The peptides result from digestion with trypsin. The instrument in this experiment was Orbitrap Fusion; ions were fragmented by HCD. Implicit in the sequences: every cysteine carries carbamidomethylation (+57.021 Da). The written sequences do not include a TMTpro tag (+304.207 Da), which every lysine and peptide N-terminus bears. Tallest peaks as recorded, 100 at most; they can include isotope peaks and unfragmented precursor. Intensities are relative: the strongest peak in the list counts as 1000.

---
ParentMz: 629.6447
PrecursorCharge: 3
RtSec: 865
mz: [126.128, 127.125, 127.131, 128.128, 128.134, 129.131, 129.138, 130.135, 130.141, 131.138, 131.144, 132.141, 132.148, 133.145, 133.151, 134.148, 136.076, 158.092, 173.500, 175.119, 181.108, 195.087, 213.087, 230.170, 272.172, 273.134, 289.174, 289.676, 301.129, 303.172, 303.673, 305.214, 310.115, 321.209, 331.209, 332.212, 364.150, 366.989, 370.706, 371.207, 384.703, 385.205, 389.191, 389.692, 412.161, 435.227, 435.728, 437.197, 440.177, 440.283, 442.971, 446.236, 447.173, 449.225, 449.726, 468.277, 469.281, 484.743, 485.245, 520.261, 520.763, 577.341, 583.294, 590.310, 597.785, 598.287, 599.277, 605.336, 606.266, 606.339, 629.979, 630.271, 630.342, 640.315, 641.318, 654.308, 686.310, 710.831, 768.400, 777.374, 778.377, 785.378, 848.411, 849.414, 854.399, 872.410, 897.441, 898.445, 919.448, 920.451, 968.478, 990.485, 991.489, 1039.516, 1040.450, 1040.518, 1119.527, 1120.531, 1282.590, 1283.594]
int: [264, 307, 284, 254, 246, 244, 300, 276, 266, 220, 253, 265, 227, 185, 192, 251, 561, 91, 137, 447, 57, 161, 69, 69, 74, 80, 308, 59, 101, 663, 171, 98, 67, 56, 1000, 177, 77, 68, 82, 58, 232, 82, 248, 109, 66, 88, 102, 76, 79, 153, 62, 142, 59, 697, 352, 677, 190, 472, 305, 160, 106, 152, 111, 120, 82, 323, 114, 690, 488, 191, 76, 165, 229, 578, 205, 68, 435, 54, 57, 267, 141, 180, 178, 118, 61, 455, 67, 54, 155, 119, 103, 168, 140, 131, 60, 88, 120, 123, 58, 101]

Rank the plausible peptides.
YHYEAAAHGHDGVR (confidence 99%)

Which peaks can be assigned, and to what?
331.209 y3
449.225 b4²⁺
605.336 b2
468.277 b1
303.172 b2²⁺
640.315 y6
136.076 Y immonium
484.743 b5²⁺
175.119 y1
449.726 b4²⁺ M+1
127.125 tag reporter
485.245 b5²⁺ M+1
129.138 tag reporter
127.131 tag reporter
130.135 tag reporter
777.374 y7
130.141 tag reporter
132.141 tag reporter
126.128 tag reporter
128.128 tag reporter
131.144 tag reporter
134.148 tag reporter
389.191 y7²⁺
128.134 tag reporter
129.131 tag reporter
384.703 b3²⁺
132.148 tag reporter
131.138 tag reporter
641.318 y6 M+1
133.151 tag reporter
606.339 b2 M+1
469.281 b1 M+1
133.145 tag reporter
848.411 y8
332.212 y3 M+1
303.673 b2²⁺ M+1
990.485 y10
195.087 int. HG
520.261 b6²⁺
919.448 y9
440.283 a1
577.341 a2
446.236 y4
778.377 y7 M+1
991.489 y10 M+1
1039.516 b6
1120.531 y11 M+1
1119.527 y11
920.451 y9 M+1
849.414 y8 M+1
583.294 y5
389.692 y7²⁺ M+1
520.763 b6²⁺ M+1
968.478 b5
301.129 int. HY
305.214 whole tag
158.092 y1-NH3
1040.518 b6 M+1
385.205 b3²⁺ M+1
273.134 int. HY-CO
364.150 int. YEA
310.115 int. GHD
897.441 b4
447.173 int. HGHD
1282.590 y12
768.400 b3
898.445 b4 M+1